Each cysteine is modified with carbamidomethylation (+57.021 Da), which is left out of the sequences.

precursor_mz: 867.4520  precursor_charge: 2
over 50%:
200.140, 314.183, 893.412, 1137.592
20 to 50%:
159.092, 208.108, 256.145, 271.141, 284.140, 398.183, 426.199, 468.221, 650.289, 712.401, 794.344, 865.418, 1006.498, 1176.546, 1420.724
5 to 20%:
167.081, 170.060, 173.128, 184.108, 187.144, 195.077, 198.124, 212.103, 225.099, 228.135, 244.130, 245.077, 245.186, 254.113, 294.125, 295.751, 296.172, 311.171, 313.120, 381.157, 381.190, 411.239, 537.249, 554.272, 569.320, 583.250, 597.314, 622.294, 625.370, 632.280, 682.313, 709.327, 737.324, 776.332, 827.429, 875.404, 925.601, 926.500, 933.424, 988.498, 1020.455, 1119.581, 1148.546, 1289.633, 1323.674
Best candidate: AKNPWPNVDSHSGVLL
Posterior probability: 0.99
Other candidates: nothing close
Mods: none; Elemental formula: C78H120N22O23; Precursor mass error: -0.1 ppm; Intensity explained: 45%; Source protein: Probable citrate synthase, mitochondrial (cts-1, P34575); Order not shown by the fragments: A1-K2, P6-N7, H11-V14
Matched peaks:
y_2	245.19
y_6	625.37
y_7	712.40
y_8	827.43
y_9	926.50
y_11	1137.59
y_12	1323.67
y_13	1420.72
b_2	200.14
b_3	314.18
b_4	411.24
b_5	597.31
y_11-H2O	1119.58
b_3-H2O	296.17
a_5	569.32
int(SGV)	244.13
int(PNV)	311.17
int(PWP)	381.19
int(NPW)	398.18
int(PNVD)	426.20
int(PNVDSH)	650.29
imm(W)	159.09

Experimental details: Sample species: Caenorhabditis elegans. Recorded for this sample: strain: syp-4::ha(ie29); gfp::cosa-1(meIs8); genotype: HA-tagged SYP-4, GFP-tagged COSA-1; material: meiotic nuclei from germline; time: young adult (48 hours after L1); medium: peptone-enriched nematode growth medium with E. coli OP50; treatment: bait: anti-HA antibody (SYP-4::HA); extract: anti-HA immunoprecipitation, in-gel digestion. The protease here was chymotrypsin.